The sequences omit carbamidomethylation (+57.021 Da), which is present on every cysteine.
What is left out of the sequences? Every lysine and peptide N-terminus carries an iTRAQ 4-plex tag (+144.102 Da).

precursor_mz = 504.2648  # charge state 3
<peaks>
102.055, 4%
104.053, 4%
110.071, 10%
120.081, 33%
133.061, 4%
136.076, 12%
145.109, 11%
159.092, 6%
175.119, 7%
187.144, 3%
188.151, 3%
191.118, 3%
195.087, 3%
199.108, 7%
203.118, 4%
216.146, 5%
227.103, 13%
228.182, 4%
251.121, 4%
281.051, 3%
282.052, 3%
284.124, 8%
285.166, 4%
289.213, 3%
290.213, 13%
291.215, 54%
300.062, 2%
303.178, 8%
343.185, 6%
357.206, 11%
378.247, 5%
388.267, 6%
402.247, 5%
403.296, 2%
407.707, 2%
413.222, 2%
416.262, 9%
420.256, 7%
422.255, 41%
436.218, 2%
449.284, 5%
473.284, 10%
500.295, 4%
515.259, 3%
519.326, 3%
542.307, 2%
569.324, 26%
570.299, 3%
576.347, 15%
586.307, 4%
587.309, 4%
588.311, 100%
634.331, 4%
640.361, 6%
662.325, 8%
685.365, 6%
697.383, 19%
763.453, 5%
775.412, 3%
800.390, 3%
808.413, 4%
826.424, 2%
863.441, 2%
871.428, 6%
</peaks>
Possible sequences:
1) ASIGDPEGAFMK [secure, 99%]
Modifications: only the fixed ones | Mass error: -1.0 ppm | Bonds covered: 11 of 11 | Taxon: Mus musculus | Measured neutral mass: 1509.773 Da
Peak labels: imm E at 102.055, imm M at 104.053, imm F at 120.081, tag ion at 145.109, a1 at 188.151, int PE-28 at 199.108, y2-17(2+) at 203.118, b1 at 216.146, int PE at 227.103, int PEG at 284.124, y3(2+) at 285.166, y1 at 291.215, b2 at 303.178, a3 at 388.267, b3 at 416.262, y2 at 422.255, b4 at 473.284, y3 at 569.324, b5-18 at 570.299, b5 at 588.311, y4 at 640.361, b6 at 685.365, y5 at 697.383, y6-18 at 808.413, y6 at 826.424, b8 at 871.428

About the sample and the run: In terms of species, the sample is from Mus musculus. Sample details: material: sperm; itraq mix: Cmtm4 knockout and wild type. Protease: trypsin. The instrument was Q Exactive.